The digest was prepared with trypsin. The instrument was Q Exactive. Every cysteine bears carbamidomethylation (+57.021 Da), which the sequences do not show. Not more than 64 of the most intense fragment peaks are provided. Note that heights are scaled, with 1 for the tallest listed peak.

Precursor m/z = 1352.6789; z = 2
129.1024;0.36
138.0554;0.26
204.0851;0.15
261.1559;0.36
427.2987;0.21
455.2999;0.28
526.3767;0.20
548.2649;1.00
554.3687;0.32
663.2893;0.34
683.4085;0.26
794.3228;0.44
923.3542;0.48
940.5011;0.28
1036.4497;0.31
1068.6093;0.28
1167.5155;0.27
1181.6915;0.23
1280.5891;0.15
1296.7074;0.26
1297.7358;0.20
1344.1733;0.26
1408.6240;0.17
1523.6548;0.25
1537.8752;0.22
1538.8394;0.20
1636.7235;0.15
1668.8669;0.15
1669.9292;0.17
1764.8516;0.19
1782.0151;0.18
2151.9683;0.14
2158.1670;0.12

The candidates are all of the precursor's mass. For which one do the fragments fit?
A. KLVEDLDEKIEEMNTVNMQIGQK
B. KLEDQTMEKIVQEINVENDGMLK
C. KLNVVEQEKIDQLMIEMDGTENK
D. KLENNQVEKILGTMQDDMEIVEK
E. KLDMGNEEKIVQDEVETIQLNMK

Candidate C, KLNVVEQEKIDQLMIEMDGTENK.

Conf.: 99%
Fragment matches: 261.1559 is y2, 548.2649 is y5, 663.2893 is y6, 794.3228 is y7, 1036.4497 is y9, 1167.5155 is y10, 1280.5891 is y11, 1408.6240 is y12, 1523.6548 is y13, 1636.7235 is y14, 1764.8516 is y15, 455.2999 is b4, 554.3687 is b5, 683.4085 is b6, 940.5011 is b8, 1068.6093 is b9, 1181.6915 is b10, 1296.7074 is b11, 1537.8752 is b13, 1668.8669 is b14, 1782.0151 is b15, 129.1024 is y1-H2O, 1344.1733 is precursor-NH3^2